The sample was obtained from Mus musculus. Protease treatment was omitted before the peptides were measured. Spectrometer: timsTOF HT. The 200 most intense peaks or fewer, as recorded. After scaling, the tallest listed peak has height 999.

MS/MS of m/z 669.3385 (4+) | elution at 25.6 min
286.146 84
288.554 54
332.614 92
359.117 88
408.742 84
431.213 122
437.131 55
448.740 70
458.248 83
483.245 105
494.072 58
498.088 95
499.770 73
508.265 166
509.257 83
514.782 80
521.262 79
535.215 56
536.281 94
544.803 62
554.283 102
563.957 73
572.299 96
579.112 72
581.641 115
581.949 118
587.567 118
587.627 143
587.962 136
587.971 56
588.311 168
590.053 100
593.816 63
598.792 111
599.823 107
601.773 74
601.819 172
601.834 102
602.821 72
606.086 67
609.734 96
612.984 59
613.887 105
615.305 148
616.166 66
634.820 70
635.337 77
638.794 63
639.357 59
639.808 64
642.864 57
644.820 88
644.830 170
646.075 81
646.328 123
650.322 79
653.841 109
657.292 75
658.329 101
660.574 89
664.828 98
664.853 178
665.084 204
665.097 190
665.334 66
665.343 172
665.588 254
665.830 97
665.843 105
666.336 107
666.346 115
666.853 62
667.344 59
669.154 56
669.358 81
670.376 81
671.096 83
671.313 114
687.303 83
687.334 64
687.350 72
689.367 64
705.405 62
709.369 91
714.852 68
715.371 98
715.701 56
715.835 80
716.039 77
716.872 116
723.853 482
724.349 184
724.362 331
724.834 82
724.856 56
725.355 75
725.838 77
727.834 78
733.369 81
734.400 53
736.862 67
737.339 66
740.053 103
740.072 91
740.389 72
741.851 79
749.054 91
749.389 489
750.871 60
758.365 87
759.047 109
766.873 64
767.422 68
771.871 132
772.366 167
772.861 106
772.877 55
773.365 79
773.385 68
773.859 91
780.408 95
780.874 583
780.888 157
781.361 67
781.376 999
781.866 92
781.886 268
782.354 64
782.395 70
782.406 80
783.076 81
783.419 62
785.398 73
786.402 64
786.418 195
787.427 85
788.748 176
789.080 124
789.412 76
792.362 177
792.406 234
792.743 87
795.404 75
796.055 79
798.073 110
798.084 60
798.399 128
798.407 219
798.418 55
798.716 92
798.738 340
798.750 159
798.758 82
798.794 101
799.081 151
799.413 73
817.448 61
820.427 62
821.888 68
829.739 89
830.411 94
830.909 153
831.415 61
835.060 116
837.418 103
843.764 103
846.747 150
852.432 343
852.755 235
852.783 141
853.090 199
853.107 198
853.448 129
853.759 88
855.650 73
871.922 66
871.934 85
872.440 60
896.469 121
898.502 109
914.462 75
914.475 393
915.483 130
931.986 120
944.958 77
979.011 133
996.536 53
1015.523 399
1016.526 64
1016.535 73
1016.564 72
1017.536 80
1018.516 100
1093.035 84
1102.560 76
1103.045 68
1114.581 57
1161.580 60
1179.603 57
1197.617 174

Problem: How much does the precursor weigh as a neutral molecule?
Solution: It comes to 2673.325 Da, via (m/z − 1.00728) × 4.

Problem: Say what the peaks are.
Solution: 687.350 = y5, 786.418 = y6 +V, 914.475 = y7 +Q, 1015.523 = y8 +T, 508.265 = y8²⁺, 1114.581 = y9 +V, 736.862 = y12²⁺ +EDN, 408.742 = b7²⁺, 544.803 = b10²⁺ +NSA, 601.819 = b11²⁺ +N, 666.336 = b12²⁺ +E, 723.853 = b13²⁺ +D, 780.874 = b14²⁺ +N, 830.411 = b15²⁺ +V, 587.627 = b16³⁺ +T, 944.958 = b17²⁺ +Q, 715.371 = b19³⁺ +VR, 749.054 = b20³⁺ +T, 798.073 = b21³⁺ +F, 852.432 = b22³⁺ +Y, 896.469 = y7-H2O, 448.740 = y7-H2O²⁺, 536.281 = b10-NH3²⁺, 714.852 = b13-H2O²⁺, 771.871 = b14-H2O²⁺, 772.366 = b14-NH3²⁺, 821.888 = b15-NH3²⁺, 871.934 = b16-H2O²⁺, 664.828 = precursor-H2O⁴⁺, 665.084 = precursor-NH3⁴⁺, 587.962 = b16³⁺ 13C, 665.334 = precursor-NH3⁴⁺ 13C, 715.701 = b19³⁺ 13C, 716.039 = b19³⁺ 13C2, 724.349 = b13²⁺ 13C, 724.856 = b13²⁺ 13C2, 725.355 = b13²⁺ 13C3, 772.861 = b14-NH3²⁺ 13C, 773.365 = b14-NH3²⁺ 13C2, 781.376 = b14²⁺ 13C, 787.427 = y6 13C, 798.407 = b21³⁺ 13C, 798.738 = b21³⁺ 13C2, 830.909 = b15²⁺ 13C, 831.415 = b15²⁺ 13C2, 872.440 = b16-H2O²⁺ 13C, 915.483 = y7 13C, 1016.526 = y8 13C, 1016.535 = y8 13C, 1017.536 = y8 13C2

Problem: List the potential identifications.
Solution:
- AVDVKRFNSANEDNVTQVRTFYT [99%]

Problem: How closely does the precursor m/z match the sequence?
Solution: Theory gives m/z 669.3359; the error is then +3.8 ppm.

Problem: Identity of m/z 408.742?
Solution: m/z 408.742 = b7²⁺; the first 7 residues (AVDVKRF), charge 2+.

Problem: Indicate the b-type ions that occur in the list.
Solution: b7, b10, b11, b12, b13, b14, b15, b16, b17, b19, b20, b21 and b22.

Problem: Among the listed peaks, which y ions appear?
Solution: y5, y6, y7, y8, y9 and y12.